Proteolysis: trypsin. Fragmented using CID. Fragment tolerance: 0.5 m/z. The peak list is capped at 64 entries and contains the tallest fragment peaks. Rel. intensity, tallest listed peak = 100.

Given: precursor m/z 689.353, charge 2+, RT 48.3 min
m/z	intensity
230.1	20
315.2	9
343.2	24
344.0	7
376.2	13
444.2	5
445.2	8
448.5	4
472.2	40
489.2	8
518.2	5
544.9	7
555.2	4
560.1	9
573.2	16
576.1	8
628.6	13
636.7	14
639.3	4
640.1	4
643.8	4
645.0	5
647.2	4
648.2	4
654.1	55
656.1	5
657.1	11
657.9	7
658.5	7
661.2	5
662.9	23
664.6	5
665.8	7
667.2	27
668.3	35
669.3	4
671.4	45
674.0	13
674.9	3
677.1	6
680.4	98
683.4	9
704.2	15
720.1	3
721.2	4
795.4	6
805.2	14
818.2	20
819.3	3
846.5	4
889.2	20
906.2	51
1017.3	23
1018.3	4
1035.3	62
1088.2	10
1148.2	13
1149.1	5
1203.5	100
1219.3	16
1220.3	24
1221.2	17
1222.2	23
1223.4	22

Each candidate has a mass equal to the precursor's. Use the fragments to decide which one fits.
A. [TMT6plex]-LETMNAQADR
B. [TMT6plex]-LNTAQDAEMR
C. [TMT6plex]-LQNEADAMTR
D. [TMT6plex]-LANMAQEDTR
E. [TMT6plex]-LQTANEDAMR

(A)

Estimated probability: 99%
What each peak is: 1203.5 (b9), 680.4 (p-H2O(2+)), 1035.3 (y9), 906.2 (y8), 472.2 (b2), 343.2 (b1), 1017.3 (b7 or y9-H2O), 818.2 (b5), 889.2 (b6 or y8-NH3), 573.2 (b3), 704.2 (b4), 805.2 (y7), 674.0 (y6), 657.1 (y6-NH3), 1088.2 (b8), 560.1 (y5), 315.2 (a1), 489.2 (y4), 444.2 (a2), 518.2 (y9(2+)), 656.1 (y6-H2O), 555.2 (b3-H2O), 819.3 (b5 M+1), 674.9 (y6 M+1)